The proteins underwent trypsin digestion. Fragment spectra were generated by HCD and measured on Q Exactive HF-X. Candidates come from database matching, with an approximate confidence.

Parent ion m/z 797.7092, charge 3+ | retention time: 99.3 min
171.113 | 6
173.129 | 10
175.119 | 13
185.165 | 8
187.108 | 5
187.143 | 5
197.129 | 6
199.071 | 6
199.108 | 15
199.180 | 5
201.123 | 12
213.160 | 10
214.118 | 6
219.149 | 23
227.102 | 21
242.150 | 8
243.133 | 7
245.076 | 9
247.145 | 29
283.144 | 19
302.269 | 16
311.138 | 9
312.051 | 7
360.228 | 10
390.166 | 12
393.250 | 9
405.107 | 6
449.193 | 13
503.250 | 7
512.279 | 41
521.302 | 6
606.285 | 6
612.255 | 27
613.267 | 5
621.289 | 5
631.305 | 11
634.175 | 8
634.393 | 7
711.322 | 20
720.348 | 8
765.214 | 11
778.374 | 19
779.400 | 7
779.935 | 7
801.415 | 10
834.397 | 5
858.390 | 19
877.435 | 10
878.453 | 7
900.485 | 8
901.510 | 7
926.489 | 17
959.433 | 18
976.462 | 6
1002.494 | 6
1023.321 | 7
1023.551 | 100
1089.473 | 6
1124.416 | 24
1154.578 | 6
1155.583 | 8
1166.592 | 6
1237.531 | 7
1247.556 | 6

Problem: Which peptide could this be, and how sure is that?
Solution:
1) VFIMDNC(cam)EDLMPEYLQFVK, probability 99%

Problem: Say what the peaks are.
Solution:
y(8) 1023.55
y(8) 2+ 512.28
b(2) 247.15
b(9) 1124.42
a(2) 219.15
int. PEYLQF 778.37
y(7) 926.49
int. PEY 390.17
int. PEYLQ 631.31
b(3) 360.23
y(3) 393.25
b(6) 720.35
y(9) 13C 1155.58
b(10) 1237.53
int. PEYL 503.25
y(5) 634.39
y(9) 1154.58
int. C(cam)ED 405.11
y(4) 521.30
y(3) 2+ 197.13
b(5) 606.29

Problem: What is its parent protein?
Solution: Heat shock protein 90 (HSP2, D7FJU9), residues 351 to 369.

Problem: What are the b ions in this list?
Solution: b2, b3, b5, b6, b9 and b10.

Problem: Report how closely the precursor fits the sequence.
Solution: The error is +2.6 ppm, given a calculated m/z of 797.7072.

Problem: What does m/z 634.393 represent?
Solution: The peak at m/z 634.393 is y(5): the last 5 residues (LQFVK), charge 1+.